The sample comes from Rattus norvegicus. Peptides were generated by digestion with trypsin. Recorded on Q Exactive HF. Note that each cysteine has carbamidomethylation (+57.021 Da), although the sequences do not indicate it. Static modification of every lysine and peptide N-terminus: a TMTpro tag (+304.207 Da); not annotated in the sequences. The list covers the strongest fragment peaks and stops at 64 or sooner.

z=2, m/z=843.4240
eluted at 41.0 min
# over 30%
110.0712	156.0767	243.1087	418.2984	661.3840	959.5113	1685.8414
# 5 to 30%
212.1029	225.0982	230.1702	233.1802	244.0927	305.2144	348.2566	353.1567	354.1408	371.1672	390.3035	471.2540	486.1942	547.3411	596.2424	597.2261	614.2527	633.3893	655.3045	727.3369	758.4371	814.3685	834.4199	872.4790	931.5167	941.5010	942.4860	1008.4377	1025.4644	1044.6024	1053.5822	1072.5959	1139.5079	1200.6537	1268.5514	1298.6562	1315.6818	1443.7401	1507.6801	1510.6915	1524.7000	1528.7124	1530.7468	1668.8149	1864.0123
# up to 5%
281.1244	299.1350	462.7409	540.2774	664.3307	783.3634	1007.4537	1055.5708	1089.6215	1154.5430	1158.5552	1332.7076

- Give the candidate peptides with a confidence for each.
  IENPNSLQDQSH
Match confidence: confident
Other candidates: nothing close

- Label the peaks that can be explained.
  156.0767 -> y1, 243.1087 -> y2, 371.1672 -> y3, 486.1942 -> y4, 614.2527 -> y5, 727.3369 -> y6, 814.3685 -> y7, 1025.4644 -> y9, 1139.5079 -> y10, 1268.5514 -> y11, 418.2984 -> b1, 547.3411 -> b2, 661.3840 -> b3, 758.4371 -> b4, 872.4790 -> b5, 959.5113 -> b6, 1072.5959 -> b7, 1200.6537 -> b8, 1315.6818 -> b9, 1443.7401 -> b10, 225.0982 -> y2-H2O, 353.1567 -> y3-H2O, 354.1408 -> y3-NH3, 596.2424 -> y5-H2O, 597.2261 -> y5-NH3, 1007.4537 -> y9-H2O, 1008.4377 -> y9-NH3, 941.5010 -> b6-H2O, 942.4860 -> b6-NH3, 1055.5708 -> b7-NH3, 1298.6562 -> b9-NH3, 390.3035 -> a1, 633.3893 -> a3, 931.5167 -> a6, 1044.6024 -> a7, 834.4199 -> prec-H2O^2+, 1685.8414 -> prec, 212.1029 -> internal NP, 244.0927 -> internal EN, 281.1244 -> internal PNS-H2O, 299.1350 -> internal PNS, 540.2774 -> internal PNSLQ, 655.3045 -> internal PNSLQD, 110.0712 -> imm(H), 305.2144 -> intact tag